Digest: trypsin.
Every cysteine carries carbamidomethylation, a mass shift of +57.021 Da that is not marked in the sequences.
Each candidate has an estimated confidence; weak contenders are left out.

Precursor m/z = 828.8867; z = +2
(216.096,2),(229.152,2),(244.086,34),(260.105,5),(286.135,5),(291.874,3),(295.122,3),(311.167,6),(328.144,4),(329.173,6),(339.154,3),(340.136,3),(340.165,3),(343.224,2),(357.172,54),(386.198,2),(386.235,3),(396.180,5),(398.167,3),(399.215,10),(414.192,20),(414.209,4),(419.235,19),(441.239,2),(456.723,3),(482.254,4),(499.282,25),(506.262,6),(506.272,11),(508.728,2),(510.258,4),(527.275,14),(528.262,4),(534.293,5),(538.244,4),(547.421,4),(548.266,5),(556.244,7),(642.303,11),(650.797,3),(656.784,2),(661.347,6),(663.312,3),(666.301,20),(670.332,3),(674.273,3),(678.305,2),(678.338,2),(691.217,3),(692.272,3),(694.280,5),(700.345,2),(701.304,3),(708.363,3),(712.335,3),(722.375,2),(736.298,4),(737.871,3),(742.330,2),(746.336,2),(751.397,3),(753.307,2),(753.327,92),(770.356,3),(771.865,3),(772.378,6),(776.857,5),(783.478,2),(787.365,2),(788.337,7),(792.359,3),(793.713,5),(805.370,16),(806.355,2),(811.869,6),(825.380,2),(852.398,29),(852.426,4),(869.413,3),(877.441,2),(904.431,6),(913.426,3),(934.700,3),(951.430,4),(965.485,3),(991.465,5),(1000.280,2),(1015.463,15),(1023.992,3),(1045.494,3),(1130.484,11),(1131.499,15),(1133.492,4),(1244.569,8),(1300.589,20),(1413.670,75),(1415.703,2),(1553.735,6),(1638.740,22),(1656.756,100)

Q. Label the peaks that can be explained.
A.
mz,ion
419.235,y3 +PFR
506.272,y4 +S
666.301,y5 +C
753.327,y6 +S
852.398,y7 +V
1015.463,y8 +Y
1130.484,y9 +D
1300.589,y11 +GL
650.797,y11++
1413.670,y12 +I
771.865,y13++ +E
357.172,b3 +NEI
414.192,b4 +G
527.275,b5 +L
642.303,b6 +D
805.370,b7 +Y
904.431,b8 +V
991.465,b9 +S
736.298,y6-NH3
396.180,b4-H2O
510.258,b5-NH3
787.365,b7-H2O
788.337,b7-NH3
1133.492,b10-H2O
216.096,a2
329.173,a3
386.198,a4
499.282,a5
1656.756,p
286.135,int GLD

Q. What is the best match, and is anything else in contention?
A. NEIGLDYVSCSPFR
How sure: 99%
Other candidates: none found

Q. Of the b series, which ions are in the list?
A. b3, b4, b5, b6, b7, b8 and b9.

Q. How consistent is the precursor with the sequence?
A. We calculate m/z 828.8880, so the error is -1.5 ppm.

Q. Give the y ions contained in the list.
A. y3, y4, y5, y6, y7, y8, y9, y11, y12 and y13.

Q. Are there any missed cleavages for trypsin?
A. No missed cleavages.